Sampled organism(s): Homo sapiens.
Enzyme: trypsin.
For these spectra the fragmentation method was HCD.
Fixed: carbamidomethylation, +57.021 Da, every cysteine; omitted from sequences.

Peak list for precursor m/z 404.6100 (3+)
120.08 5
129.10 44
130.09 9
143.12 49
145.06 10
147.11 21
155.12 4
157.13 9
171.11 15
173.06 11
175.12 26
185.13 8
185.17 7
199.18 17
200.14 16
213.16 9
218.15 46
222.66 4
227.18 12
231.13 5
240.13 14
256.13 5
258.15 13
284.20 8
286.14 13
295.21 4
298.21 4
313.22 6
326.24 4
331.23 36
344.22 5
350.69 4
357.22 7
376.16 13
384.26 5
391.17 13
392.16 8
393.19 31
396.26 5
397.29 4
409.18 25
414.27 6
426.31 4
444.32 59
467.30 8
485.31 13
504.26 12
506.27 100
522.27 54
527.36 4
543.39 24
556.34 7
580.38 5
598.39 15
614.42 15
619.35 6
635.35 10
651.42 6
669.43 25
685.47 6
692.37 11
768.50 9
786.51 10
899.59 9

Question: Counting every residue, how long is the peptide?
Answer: Its length is 12 residues.

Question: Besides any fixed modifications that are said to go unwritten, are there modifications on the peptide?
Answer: None to report.

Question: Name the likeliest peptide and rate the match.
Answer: LAKLTAAVLLAK (almost certain, 99%)

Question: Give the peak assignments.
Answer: {"129.10": "y1-18", "130.09": "y1-17", "147.11": "y1", "157.13": "a2", "185.13": "b2", "200.14": "y2-18", "218.15": "y2", "222.66": "y4^2+", "284.20": "int. AVL", "295.21": "b3-18", "298.21": "int. LLA", "313.22": "b3", "326.24": "int. VLL", "331.23": "y3", "357.22": "int. LTAA", "414.27": "int. AKLT", "426.31": "b4", "444.32": "y4", "527.36": "b5", "543.39": "y5", "580.38": "b6-18", "598.39": "b6", "614.42": "y6", "651.42": "b7-18", "669.43": "b7", "685.47": "y7", "768.50": "b8", "786.51": "y8", "899.59": "y9"}

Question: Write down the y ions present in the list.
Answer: y1, y2, y3, y4, y5, y6, y7, y8 and y9.

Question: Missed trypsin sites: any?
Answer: The number of missed sites is 1: after K3.

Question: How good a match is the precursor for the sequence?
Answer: The expected m/z is 404.6077, making the error +5.7 ppm.

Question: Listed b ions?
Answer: b2, b3, b4, b5, b6, b7 and b8.